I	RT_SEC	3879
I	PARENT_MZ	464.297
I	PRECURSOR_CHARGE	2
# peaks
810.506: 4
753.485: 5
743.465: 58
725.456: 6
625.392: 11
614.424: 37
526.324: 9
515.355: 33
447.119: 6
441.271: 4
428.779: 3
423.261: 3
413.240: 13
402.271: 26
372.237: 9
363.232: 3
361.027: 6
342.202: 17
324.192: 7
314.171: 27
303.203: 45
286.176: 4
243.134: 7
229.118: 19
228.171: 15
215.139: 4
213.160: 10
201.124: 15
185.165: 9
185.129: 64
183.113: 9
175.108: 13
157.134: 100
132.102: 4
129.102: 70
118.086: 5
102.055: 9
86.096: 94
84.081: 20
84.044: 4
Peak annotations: 118.086 [y(1) +V]; 175.108 [y(2) +G]; 303.203 [y(3) +K]; 402.271 [y(4) +V]; 515.355 [y(5) +L]; 614.424 [y(6) +V]; 743.465 [y(7) +E]; 372.237 [y(7)++]; 428.779 [y(8)++ +L]; 185.129 [b(2) +AL]; 314.171 [b(3) +E]; 413.240 [b(4) +V]; 526.324 [b(5) +L]; 625.392 [b(6) +V]; 753.485 [b(7) +K]; 810.506 [b(8) +G]; 725.456 [y(7)-H2O]; 363.232 [y(7)-H2O++]; 157.134 [a(2)]; 286.176 [a(3)]; 185.165 [internal VL-CO]; 201.124 [internal EV-CO]; 213.160 [internal VL]; 215.139 [internal LE-CO]; 228.171 [internal VK]; 229.118 [internal EV]; 243.134 [internal LE]; 324.192 [internal LEV-H2O]; 342.202 [internal LEV]; 441.271 [internal EVLV]; 84.044 [imm E-H2O]; 84.081 [imm K-NH3]; 86.096 [imm L/I]; 102.055 [imm E]
Sequence: ALEVLVKGV (99%)
Modifications: none; Molecular formula: C43H78N10O12; Explained intensity: 88%; Bond coverage: 8 of 8; Taxon: Homo sapiens

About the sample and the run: Sampled organism(s): Homo sapiens. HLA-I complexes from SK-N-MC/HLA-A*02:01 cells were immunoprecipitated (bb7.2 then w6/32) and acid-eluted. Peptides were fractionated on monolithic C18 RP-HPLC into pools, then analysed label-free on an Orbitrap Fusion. Measurement was carried out with no protease digestion. Tandem mass spectra were obtained on Orbitrap Fusion by means of HCD fragmentation.